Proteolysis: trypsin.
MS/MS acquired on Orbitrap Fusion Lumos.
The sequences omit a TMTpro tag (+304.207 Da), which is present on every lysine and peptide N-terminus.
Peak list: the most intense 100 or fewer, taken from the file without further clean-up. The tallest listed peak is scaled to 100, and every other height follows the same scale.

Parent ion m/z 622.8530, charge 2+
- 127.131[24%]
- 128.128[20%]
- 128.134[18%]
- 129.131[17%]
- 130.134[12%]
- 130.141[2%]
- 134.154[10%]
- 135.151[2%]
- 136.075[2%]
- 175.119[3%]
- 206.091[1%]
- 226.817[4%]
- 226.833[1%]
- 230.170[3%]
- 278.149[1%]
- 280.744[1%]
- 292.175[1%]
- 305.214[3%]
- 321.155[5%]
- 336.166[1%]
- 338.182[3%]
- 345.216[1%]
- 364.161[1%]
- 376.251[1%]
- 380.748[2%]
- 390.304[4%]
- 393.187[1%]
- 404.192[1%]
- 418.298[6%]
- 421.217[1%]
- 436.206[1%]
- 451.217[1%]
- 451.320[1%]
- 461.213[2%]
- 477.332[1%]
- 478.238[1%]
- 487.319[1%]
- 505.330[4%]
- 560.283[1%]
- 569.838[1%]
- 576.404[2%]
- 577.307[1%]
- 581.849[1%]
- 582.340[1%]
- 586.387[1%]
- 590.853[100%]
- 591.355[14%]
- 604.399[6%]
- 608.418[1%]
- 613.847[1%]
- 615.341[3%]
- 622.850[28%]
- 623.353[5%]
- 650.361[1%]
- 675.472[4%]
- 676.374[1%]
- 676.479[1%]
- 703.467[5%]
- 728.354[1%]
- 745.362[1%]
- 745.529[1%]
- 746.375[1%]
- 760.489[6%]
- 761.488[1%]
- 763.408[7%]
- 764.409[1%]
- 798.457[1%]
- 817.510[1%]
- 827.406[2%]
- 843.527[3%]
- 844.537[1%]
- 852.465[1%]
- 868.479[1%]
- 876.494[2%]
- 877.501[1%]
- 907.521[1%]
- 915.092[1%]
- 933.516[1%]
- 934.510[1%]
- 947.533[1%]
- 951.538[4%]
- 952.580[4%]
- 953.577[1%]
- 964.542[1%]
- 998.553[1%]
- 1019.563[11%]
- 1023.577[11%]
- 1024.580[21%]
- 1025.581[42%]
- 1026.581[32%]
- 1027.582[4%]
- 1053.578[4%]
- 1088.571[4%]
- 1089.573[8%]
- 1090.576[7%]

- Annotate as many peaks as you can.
  175.119 y1, 338.182 y2, 321.155 y5^2, 827.406 y7, 418.298 b1, 505.330 b2, 604.399 b3, 703.467 b4, 760.489 b5, 907.521 b6, 421.217 y3-CH4SO, 478.238 y4-CH4SO, 577.307 y5-CH4SO, 676.374 y6-CH4SO, 763.408 y7-CH4SO, 487.319 b2-H2O, 586.387 b3-H2O, 843.527 b6-CH4SO, 390.304 a1, 477.332 a2, 576.404 a3, 675.472 a4, 590.853 prec-CH4SO^2, 613.847 prec-H2O^2, 622.850 prec^2, 136.075 Imm-Y, 305.214 intact tag, 127.131 reporter, 128.128 reporter, 128.134 reporter, 129.131 reporter, 130.134 reporter, 130.141 reporter, 134.154 reporter, 135.151 reporter, 591.355 prec-CH4SO^2 iso1, 623.353 prec^2 iso1, 676.479 a4 iso1, 761.488 b5 iso1, 764.409 y7-CH4SO iso1, 844.537 b6-CH4SO iso1

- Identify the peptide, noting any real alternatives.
  1. ISVVGM[+15.9949]YR, 99%

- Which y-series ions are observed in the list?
  y1, y2, y5 and y7.